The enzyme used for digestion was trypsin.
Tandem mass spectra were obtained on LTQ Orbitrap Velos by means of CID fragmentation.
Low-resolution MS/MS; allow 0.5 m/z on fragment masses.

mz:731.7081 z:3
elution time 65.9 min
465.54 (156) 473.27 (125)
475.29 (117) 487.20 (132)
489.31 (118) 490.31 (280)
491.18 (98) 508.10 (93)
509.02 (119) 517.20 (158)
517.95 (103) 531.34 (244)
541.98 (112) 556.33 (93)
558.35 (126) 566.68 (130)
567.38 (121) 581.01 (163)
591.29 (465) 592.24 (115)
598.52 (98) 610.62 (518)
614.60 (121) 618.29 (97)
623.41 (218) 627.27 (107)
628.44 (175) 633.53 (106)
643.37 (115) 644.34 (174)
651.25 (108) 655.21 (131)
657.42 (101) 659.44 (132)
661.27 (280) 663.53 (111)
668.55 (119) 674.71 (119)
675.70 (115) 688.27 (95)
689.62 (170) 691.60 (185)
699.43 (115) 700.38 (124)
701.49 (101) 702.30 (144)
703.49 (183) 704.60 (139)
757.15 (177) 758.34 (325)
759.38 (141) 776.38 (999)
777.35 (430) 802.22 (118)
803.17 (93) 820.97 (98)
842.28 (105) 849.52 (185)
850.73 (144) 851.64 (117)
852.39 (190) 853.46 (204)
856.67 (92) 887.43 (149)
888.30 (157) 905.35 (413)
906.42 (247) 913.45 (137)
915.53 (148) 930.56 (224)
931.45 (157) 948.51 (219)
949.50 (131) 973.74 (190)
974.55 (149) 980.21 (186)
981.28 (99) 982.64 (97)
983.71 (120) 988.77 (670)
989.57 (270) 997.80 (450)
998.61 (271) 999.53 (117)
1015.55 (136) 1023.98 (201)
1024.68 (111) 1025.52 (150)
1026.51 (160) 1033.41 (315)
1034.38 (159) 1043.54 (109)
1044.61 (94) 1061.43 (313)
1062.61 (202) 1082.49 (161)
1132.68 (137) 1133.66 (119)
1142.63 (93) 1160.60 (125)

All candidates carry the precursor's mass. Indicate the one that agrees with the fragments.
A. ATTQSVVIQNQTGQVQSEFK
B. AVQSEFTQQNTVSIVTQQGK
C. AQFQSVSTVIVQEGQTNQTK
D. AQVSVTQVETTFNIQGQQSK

C

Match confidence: firm
Peak assignments:
mz,ion
776.38,y7
591.29,y5
997.80,y18++
777.35,y7 M+1
905.35,y8
1033.41,y9
1061.43,y19++ or b10
490.31,y4
661.27,b6
906.42,y8 M+1
531.34,b10++
948.51,b9
623.41,y11++
1023.98,b19++
849.52,b8
581.01,b11++
1034.38,y9 M+1
949.50,b9 M+1
1160.60,b11
475.29,b4
592.24,y5 M+1
491.18,y4 M+1